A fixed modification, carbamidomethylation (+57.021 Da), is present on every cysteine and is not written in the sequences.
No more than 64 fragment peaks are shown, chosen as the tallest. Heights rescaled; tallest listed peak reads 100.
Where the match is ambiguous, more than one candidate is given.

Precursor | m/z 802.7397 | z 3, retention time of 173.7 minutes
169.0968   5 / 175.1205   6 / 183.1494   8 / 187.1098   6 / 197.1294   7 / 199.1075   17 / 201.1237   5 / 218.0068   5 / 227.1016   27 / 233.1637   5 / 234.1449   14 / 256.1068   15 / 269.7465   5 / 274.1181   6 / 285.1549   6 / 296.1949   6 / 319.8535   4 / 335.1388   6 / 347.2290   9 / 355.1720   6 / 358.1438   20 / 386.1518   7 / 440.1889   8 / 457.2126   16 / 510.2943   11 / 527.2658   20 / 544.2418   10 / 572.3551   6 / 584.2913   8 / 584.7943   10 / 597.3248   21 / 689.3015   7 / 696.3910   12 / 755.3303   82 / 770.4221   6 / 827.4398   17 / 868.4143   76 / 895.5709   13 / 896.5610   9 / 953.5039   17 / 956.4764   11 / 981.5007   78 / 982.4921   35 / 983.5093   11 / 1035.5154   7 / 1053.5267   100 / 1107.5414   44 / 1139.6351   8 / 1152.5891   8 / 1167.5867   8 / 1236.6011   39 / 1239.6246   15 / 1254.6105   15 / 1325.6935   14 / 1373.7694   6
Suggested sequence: [Gln->pyro-Glu]-QRGDLSDLIWSVPEMVSYLSK
Assignment confidence: very high, 99%
Modifications: cyclisation to pyroglutamate on the N-terminus
Elemental formula: C108H168N26O34S
Calculated monoisotopic mass: 2405.1937 Da
Precursor mass error: +1.5 ppm
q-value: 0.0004
Assignments: y2 (234.14); y3 (347.23); y4 (510.29); y5 (597.32); y6 (696.39); y7 (827.44); y8 (956.48); y9 (1053.53); y9^2 (527.27); y10 (1152.59); y11 (1239.62); b4 (440.19); b7 (755.33); b8 (868.41); b9 (981.50); b10 (1167.59); b10^2 (584.29); b11 (1254.61); y9-H2O (1035.52); b11-H2O (1236.60); a9 (953.50); int. VP (197.13); int. PE-CO (199.11); int. LS (201.12); int. PE (227.10); int. WS-H2O (256.11); int. WS (274.12); int. PEM (358.14); int. VPEM (457.21); int. PEMVS (544.24); b10^2 13C (584.79)

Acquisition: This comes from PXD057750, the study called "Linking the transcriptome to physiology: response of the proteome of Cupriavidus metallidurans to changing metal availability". Sample from Cupriavidus metallidurans CH34. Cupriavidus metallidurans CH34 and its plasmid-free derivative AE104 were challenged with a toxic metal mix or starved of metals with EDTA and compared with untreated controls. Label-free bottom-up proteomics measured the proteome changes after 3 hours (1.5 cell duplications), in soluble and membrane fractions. Experimental condition: medium: Tris-buffered mineral salt medium with sodium gluconate. Digestion: trypsin. Acquisition details: instrument Orbitrap Exploris 480, fragmentation HCD.